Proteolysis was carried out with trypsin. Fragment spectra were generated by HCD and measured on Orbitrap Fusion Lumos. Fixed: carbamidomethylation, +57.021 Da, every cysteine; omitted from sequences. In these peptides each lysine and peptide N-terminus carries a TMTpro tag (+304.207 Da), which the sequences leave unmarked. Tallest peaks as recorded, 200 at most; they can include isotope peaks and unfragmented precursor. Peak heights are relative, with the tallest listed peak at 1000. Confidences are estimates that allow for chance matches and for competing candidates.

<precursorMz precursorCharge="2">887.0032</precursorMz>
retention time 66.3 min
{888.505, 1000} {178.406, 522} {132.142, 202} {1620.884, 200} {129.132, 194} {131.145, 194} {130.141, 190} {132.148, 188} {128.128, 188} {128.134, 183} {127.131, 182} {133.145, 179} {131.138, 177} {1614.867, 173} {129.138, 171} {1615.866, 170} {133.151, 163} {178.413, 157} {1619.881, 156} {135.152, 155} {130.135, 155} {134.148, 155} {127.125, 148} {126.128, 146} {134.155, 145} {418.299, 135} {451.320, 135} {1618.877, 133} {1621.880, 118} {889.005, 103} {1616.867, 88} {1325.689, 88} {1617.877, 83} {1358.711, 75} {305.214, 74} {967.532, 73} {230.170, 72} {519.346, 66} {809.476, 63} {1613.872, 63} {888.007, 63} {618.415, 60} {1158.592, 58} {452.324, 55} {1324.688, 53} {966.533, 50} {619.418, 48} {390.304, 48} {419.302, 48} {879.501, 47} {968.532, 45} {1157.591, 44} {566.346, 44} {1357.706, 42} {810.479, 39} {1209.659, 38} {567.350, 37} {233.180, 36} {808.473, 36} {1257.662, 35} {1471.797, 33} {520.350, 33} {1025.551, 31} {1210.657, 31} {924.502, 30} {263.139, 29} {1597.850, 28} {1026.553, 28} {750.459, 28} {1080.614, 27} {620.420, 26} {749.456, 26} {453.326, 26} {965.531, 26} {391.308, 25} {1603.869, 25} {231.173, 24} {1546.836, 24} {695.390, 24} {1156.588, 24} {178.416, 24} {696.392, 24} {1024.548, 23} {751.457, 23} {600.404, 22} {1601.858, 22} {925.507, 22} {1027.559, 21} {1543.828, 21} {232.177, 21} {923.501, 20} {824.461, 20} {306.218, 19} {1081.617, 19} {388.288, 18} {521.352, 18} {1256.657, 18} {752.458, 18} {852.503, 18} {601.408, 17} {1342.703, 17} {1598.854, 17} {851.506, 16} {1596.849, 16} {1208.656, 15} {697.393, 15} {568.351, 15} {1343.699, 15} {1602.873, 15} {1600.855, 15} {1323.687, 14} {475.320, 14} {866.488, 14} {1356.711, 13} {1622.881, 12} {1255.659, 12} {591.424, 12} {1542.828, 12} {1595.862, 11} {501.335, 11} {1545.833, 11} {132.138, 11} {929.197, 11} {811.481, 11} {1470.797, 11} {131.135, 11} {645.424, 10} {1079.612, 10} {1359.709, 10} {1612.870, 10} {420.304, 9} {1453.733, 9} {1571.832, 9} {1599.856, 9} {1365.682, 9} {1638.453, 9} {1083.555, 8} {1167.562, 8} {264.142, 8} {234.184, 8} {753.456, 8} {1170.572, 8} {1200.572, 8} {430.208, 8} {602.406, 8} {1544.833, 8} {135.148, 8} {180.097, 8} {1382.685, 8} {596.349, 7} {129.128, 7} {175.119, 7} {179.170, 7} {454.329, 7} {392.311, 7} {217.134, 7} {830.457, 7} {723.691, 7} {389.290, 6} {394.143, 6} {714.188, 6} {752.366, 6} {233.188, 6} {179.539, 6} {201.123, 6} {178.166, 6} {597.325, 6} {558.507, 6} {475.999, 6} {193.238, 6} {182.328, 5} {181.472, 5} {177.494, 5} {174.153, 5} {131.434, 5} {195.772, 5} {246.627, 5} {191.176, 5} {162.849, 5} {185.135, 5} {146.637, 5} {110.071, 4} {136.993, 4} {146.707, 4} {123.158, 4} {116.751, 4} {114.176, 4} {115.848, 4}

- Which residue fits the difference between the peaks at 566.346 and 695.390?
  The peaks are 129.044 apart, matching glutamate (E) with residue mass 129.043.

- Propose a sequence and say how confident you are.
  LTVMTDLEDK 99%

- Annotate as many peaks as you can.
  reporter ion at 126.128; reporter ion at 127.125; reporter ion at 127.131; reporter ion at 128.128; reporter ion at 128.134; reporter ion at 129.128; reporter ion at 129.132; reporter ion at 129.138; reporter ion at 130.135; reporter ion at 130.141; reporter ion at 131.135; reporter ion at 131.138; reporter ion at 131.145; reporter ion at 132.138; reporter ion at 132.142; reporter ion at 132.148; reporter ion at 133.145; reporter ion at 133.151; reporter ion at 134.148; reporter ion at 134.155; reporter ion at 135.148; reporter ion at 135.152; intact tag at 305.214; intact tag isotope at 306.218; a(1)+ at 390.304; a(1)+ isotope at 391.308; a(1)+ 2nd isotope at 392.311; b(1)+ at 418.299; b(1)+ isotope at 419.302; b(1)+ 2nd isotope at 420.304; y(1)+ at 451.320; y(1)+ isotope at 452.324; y(1)+ 2nd isotope at 453.326; y(1)+ 3rd isotope at 454.329; b(2)-H2O+ at 501.335; b(2)+ at 519.346; b(2)+ isotope at 520.350; b(2)+ 2nd isotope at 521.352; y(2)+ at 566.346; b(3)-H2O+ at 600.404; b(3)-H2O+ isotope at 601.408; b(3)-H2O+ 2nd isotope at 602.406; b(3)+ at 618.415; b(3)+ isotope at 619.418; b(3)+ 2nd isotope at 620.420; y(3)+ at 695.390; b(4)+ at 749.456; y(4)+ at 808.473; y(5)+ at 923.501; b(6)+ at 965.531; y(6)+ at 1024.548

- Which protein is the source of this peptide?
  Vesicular integral-membrane protein VIP36 (LMAN2, Q12907), residues 224 to 233.

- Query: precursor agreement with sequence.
  Compared with the calculated m/z (887.0016), the error amounts to +1.8 ppm.

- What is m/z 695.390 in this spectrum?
  m/z 695.390 is assigned as y(3)+, that is, the last 3 residues (EDK), charge 1+.